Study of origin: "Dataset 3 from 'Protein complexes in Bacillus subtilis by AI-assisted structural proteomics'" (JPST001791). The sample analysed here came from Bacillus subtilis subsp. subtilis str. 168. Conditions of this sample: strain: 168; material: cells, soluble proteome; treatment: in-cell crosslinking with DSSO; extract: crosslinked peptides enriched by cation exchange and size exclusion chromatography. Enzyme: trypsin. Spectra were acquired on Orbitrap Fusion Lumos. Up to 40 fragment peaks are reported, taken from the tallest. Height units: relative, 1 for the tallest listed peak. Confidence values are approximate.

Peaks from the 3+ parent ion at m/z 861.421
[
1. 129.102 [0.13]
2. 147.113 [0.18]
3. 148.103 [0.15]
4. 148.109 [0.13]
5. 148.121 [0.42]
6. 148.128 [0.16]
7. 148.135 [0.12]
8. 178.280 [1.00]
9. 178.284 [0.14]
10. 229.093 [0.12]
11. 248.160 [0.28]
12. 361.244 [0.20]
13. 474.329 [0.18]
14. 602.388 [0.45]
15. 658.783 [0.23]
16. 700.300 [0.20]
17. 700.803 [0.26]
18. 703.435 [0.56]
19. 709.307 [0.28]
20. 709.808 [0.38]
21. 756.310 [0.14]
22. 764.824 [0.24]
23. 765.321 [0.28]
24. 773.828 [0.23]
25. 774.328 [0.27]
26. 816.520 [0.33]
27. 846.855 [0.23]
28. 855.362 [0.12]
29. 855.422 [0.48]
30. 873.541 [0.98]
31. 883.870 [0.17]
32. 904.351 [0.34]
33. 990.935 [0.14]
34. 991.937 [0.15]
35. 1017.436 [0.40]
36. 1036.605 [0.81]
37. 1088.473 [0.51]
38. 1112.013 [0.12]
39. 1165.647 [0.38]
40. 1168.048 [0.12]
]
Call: DFDHM(+15.99)LEIANNTEYGLTGALLTK
Estimated confidence: secure
Elemental formula: C113H176N28O39S
Explained intensity: 77%
Cleavages seen: 14 of 22
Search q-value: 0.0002
Species: Bacillus subtilis
What each peak is: 129.102 is y1-18 | 147.113 is y1 | 229.093 is int NN | 248.160 is y2 | 361.244 is y3 | 474.329 is y4 | 602.388 is y6 | 658.783 is b11(2+) | 700.300 is b12-18(2+) | 700.803 is b12-18(2+) isotope | 703.435 is y7 | 709.307 is b12(2+) | 709.808 is b12(2+) isotope | 764.824 is b13-18(2+) | 765.321 is b13-17(2+) | 773.828 is b13(2+) | 774.328 is b13(2+) isotope | 816.520 is y8 | 855.362 is b14(2+) | 855.422 is p-18(3+) | 873.541 is y9 | 883.870 is b15(2+) | 904.351 is b7 | 990.935 is b17(2+) | 1017.436 is b8 | 1036.605 is y10 | 1088.473 is b9 | 1165.647 is y11 | 1168.048 is b21(2+)